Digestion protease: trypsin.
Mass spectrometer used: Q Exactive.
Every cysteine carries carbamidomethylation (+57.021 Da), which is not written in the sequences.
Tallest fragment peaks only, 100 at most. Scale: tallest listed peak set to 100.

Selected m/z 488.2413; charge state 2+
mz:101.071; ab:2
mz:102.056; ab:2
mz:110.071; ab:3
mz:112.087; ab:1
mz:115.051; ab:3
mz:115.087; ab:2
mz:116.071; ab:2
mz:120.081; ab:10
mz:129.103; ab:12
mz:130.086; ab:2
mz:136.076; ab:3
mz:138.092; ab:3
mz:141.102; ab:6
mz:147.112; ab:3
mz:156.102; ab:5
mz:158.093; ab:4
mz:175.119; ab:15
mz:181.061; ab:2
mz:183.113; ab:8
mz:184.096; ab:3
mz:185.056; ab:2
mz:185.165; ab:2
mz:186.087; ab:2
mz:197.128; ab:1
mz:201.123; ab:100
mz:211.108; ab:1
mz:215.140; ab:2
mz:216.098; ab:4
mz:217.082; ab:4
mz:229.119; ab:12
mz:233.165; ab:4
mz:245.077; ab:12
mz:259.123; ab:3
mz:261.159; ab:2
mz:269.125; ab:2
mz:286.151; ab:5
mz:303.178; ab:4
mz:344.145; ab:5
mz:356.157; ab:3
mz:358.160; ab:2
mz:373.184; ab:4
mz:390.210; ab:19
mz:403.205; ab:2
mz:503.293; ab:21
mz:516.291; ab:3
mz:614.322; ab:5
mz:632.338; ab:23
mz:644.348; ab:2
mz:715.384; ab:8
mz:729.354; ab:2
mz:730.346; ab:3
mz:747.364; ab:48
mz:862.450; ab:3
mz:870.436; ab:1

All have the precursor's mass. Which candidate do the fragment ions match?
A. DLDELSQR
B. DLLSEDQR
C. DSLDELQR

A (DLDELSQR). Looking at matched b and y ions, we get 8 for A, 4 for B and 2 for C.

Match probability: 99%
Fragment assignments:
a2	201.12
y6	747.36
y5	632.34
y4	503.29
y3	390.21
y1	175.12
b2	229.12
int DE	245.08
y5-18	614.32
y2-17	286.15
b3	344.15
y3-17	373.18
y1-17	158.09
int SQ	216.10
y2	303.18
int DE-28	217.08
Imm-Q	101.07
y6-18	729.35
int LDE	358.16
Imm-E	102.06
Imm-R-17	112.09
b2-18	211.11